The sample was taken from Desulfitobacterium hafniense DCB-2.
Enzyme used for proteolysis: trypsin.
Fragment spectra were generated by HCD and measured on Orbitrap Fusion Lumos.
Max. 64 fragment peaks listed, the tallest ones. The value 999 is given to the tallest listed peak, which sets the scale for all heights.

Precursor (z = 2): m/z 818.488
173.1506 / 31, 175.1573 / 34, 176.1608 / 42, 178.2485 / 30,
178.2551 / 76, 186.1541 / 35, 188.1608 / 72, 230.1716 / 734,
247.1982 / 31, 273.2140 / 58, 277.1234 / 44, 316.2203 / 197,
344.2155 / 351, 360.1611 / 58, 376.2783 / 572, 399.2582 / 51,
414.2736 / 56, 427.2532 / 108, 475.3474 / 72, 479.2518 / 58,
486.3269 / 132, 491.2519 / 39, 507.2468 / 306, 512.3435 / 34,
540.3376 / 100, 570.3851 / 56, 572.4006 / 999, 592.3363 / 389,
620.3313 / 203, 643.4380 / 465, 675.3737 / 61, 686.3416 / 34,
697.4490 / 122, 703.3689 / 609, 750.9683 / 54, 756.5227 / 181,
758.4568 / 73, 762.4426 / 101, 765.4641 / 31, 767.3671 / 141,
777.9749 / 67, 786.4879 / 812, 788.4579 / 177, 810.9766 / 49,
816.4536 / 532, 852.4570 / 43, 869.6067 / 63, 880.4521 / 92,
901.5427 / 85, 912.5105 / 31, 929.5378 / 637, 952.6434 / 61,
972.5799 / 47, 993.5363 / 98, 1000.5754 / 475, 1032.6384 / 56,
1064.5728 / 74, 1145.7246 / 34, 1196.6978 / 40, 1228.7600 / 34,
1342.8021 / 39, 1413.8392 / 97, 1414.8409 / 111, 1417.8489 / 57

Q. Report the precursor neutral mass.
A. 1634.961 Da, obtained as 2 × (m/z − 1.00728).

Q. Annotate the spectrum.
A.
* 572.4006 = y3
* 786.4879 = p-CH4SO++
* 230.1716 = tag ion
* 929.5378 = b6-CH4SO
* 703.3689 = b4-CH4SO
* 376.2783 = y1
* 816.4536 = b5-CH4SO
* 1000.5754 = b7-CH4SO
* 643.4380 = y4
* 344.2155 = b1
* 316.2203 = a1
* 756.5227 = y5
* 767.3671 = b4
* 427.2532 = b2-CH4SO
* 540.3376 = b3-CH4SO
* 993.5363 = b6
* 880.4521 = b5
* 1064.5728 = b7
* 475.3474 = y2
* 869.6067 = y6
* 1032.6384 = y7
* 852.4570 = a5
* 1196.6978 = b9-CH4SO
* 491.2519 = b2
* 1228.7600 = y9-CH4SO
* 1145.7246 = y8

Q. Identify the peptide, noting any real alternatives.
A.
1. [TMT6plex]-NM[Oxidation]IM[Dioxidation]ILAPVK[TMT6plex]	0.90

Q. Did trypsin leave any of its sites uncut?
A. Missed cleavages: none.

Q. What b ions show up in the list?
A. b1, b2, b4, b5, b6 and b7.